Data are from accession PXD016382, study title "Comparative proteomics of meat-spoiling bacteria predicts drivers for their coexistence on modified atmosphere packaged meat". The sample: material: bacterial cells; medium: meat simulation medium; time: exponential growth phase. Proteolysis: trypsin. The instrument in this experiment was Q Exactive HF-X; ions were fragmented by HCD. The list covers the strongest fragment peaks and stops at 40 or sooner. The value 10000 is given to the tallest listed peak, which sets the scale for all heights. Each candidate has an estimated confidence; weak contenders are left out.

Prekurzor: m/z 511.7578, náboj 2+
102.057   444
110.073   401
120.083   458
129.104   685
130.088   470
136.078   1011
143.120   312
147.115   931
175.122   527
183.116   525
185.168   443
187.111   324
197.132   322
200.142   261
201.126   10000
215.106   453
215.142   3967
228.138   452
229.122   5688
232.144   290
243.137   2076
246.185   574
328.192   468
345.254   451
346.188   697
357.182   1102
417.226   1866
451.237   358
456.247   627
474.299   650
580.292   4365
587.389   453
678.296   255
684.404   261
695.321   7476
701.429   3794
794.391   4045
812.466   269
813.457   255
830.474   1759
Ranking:
* DLVDYANGR, high, 99%
Molecular formula: C43H67N13O16; Theoretical neutral mass: 1021.4829 Da; Mass error: +17.8 ppm; Intensity explained: 63%; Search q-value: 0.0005; Species: Carnobacterium divergens; Precursor neutral mass: 1021.501 Da; Residues the ladder does not order: D1-L2
Marked peaks: immonium Y = 136.08, y1 = 175.12, internal-VD-CO = 187.11, a2 = 201.13, internal-VD = 215.11, b2 = 229.12, y2 = 232.14, b3 = 328.19, y3 = 346.19, y4 = 417.23, y5 = 580.29, y6-NH3 = 678.30, y6 = 695.32, y7 = 794.39